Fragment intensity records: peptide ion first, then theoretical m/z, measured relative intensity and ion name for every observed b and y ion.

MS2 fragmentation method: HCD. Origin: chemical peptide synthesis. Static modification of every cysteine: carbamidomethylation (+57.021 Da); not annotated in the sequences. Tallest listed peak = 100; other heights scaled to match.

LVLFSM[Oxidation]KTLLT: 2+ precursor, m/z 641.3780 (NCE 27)
120.066|17 y1; 213.160|100 b2; 233.150|28 y2; 326.244|33 b3; 346.234|1 y3; 405.225|4 y7++; 418.241|1 b7++; 468.765|13 b8++; 473.312|5 b4; 478.760|5 y8++
525.307|7 b9++; 535.302|21 y9++; 560.344|1 b5; 575.376|5 y5; 581.849|4 b10++; 584.836|1 y10++; 707.380|3 b6; 722.412|5 y6; 809.444|28 y7; 835.475|2 b7
936.522|12 b8; 956.512|23 y8; 1049.606|29 b9; 1069.596|22 y9; 1162.690|4 b10; 1168.665|1 y10

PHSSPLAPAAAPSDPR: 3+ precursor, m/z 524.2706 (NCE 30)
175.119|3 y1; 235.119|7 b2; 253.622|2 b5++; 272.172|100 y2; 286.145|9 y5++; 310.164|1 b6++; 321.664|2 y6++; 322.151|1 b3; 345.682|8 b7++; 394.208|21 b8++
409.183|4 b4; 429.727|14 b9++; 441.227|10 y9++; 465.246|8 b10++; 474.231|2 y4; 476.746|1 y10++; 500.764|1 b11++; 506.236|3 b5; 571.283|37 y5; 619.320|11 b6
642.321|11 y6; 690.357|35 b7; 713.358|12 y7; 784.395|6 y8; 858.447|4 b9; 881.448|7 y9; 929.484|4 b10; 952.485|1 y10; 1000.521|4 b11

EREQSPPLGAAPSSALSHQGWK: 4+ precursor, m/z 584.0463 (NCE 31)
147.113|21 y1; 219.115|4 y5+++; 272.130|4 b4++; 315.646|8 b5++; 333.192|4 y2; 364.172|35 b6++; 371.685|3 y6++; 390.214|7 y3; 399.872|11 y11+++; 412.698|28 b7++
415.194|3 b3; 423.551|2 y12+++; 428.227|3 y7++; 469.241|8 b8++; 497.751|10 b9++; 507.262|5 y9++; 518.272|11 y4; 533.270|13 b10++; 536.283|14 y16+++; 543.252|10 b4
550.778|9 y10++; 568.634|40 y17+++; 568.788|4 b11++; 599.304|100 y11++; 630.284|83 b5; 634.823|18 y12++; 640.331|3 y19+++; 655.331|11 y5; 670.341|8 y13++; 698.852|48 y14++
727.337|6 b6; 739.865|6 b15++; 742.363|20 y6; 755.394|22 y15++; 796.407|4 b16++; 803.920|37 y16++; 852.447|3 y17++; 855.447|13 y7; 926.484|6 y8; 937.474|7 b8
994.495|4 b9; 1013.516|6 y9; 1065.532|4 b10; 1100.548|5 y10; 1197.601|22 y11; 1268.638|3 y12

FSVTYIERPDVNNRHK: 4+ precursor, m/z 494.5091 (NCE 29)
147.113|13 y1; 235.108|20 b2; 334.176|2 b3; 384.217|11 y6++; 422.222|2 y10+++; 459.916|4 y11+++; 490.257|6 y8++; 514.271|15 y12+++; 547.953|49 y13+++; 568.308|7 y9++
580.976|19 y14+++; 609.987|18 y15+++; 632.829|29 y10++; 668.359|4 y5; 689.371|66 y11++; 767.427|4 y6; 770.903|79 y12++; 821.426|100 y13++; 979.507|3 y8